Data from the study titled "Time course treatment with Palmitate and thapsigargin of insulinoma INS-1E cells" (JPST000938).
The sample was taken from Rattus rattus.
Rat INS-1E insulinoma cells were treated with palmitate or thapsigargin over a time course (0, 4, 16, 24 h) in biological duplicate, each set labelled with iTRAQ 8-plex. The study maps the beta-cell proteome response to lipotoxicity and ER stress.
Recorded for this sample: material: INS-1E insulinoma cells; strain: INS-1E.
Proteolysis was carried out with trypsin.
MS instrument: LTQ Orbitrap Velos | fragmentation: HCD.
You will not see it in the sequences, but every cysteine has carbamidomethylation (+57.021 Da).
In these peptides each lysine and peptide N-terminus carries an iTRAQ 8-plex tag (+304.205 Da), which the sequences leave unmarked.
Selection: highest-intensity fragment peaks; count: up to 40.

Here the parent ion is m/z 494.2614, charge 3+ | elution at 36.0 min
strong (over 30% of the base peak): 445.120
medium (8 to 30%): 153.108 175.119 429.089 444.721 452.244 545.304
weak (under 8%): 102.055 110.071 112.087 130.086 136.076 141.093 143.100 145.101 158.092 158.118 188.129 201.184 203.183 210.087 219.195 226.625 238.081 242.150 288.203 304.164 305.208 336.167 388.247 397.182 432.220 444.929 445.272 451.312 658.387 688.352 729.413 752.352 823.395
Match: M[Oxidation]ANDAILQER (prob. 99%)
PTMs: oxidation on M1
Chemical formula: C54[13C]7H105N18[15N]O21S
Error: -2.3 ppm
Backbone bonds with an ion: 7 of 9
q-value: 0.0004
Source protein: Nuclear receptor coactivator 5 (Ncoa5, A0A8I6AHM9)
Position in protein: 323-332
Ion assignments: 175.119 y1 +R; 304.164 y2 +E; 432.220 y3 +Q; 545.304 y4 +L; 658.387 y5 +I; 729.413 y6 +A; 452.244 b1 +M[Oxidation]; 752.352 b4 +AND; 823.395 b5 +A; 158.092 y1-NH3; 688.352 b4-CH4SO; 102.055 imm E; 112.087 imm R-NH3; 305.208 intact tag